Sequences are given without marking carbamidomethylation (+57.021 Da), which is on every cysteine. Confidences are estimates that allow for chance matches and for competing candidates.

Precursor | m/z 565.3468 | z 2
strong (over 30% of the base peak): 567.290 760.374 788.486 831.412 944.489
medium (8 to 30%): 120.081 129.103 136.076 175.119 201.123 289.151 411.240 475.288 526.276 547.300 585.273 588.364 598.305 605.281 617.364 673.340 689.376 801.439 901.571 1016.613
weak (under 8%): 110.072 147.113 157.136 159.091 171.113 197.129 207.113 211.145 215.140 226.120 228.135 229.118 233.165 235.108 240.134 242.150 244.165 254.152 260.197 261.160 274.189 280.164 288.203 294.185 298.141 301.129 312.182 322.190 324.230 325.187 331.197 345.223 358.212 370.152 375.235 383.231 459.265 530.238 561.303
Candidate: IDLSLLVQTK
Reliability: 99%
Modifications: none
Molecular formula: C51H92N12O16
Mass error: +3.2 ppm
Share of listed intensity explained: 13%
Backbone bonds with an ion: 4 of 9
Neutral mass: 1128.679 Da
Order not shown by the fragments: I1-D2, S4-L6, V7-T9
Peak identities: {"129.103": "y1-H2O", "147.113": "y1", "201.123": "a2", "229.118": "b2", "358.212": "y3-H2O", "475.288": "y4", "788.486": "y7", "901.571": "y8"}

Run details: Organisms in this study: Homo sapiens and Toxoplasma gondii RH. Sample details: strain: RH AP2XII-1 mAID / AP2XI-2 mAID; material: infected human foreskin fibroblast cells; genotype: AP2XII-1 and AP2XI-2 conditional double knockdown (auxin-inducible degron); treatment: indole-3-acetic acid (AP2 depletion); time: 48 h; medium: DMEM with 10% fetal bovine serum. The proteins had been digested by trypsin. Measurements were performed with Q Exactive HF as the instrument.